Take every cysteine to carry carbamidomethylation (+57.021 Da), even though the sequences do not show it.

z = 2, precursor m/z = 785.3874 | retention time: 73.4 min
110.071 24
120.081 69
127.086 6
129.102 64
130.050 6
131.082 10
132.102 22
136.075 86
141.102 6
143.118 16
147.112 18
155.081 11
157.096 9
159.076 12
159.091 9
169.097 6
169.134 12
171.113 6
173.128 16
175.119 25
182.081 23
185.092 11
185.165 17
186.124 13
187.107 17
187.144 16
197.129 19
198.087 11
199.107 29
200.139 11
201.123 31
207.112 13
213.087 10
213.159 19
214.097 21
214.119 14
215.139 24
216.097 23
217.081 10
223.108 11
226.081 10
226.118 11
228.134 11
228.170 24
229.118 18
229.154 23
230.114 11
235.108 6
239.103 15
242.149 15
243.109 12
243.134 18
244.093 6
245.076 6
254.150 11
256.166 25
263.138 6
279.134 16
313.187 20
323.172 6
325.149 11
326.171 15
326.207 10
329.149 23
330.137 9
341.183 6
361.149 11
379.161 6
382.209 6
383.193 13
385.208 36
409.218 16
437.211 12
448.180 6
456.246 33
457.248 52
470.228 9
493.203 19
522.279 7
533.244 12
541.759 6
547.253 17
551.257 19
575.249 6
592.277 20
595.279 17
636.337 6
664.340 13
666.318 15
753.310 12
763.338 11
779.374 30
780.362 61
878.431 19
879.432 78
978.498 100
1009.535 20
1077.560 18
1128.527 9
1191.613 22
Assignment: YSQNVVVNAGESFR (prob. 0.99)
Calculated monoisotopic mass: 1568.7583 Da
Error: +1.2 ppm
Explained intensity: 34%
Bond coverage: 9 of 13
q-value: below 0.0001
Organism: Danio rerio
Stretches of unproven order: Y1-Q3, G10-E11, S12-F13
Labelled peaks: 175.119 [y1], 409.218 [y3], 595.279 [y5], 666.318 [y6], 780.362 [y7], 879.432 [y8], 978.498 [y9], 1077.560 [y10], 1191.613 [y11], 379.161 [b3], 493.203 [b4], 592.277 [b5], 763.338 [y7-NH3], 361.149 [b3-H2O], 575.249 [b5-NH3], 223.108 [a2], 243.109 [int. NAG], 313.187 [int. NVV], 330.137 [int. SQN], 120.081 [imm F], 136.075 [imm Y]

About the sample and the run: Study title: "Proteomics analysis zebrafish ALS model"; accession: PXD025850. In terms of species, the sample is from Danio rerio. Experimental condition: material: whole larvae; time: 6 days post fertilization. Cleaved with trypsin. The measurements were made on Q Exactive.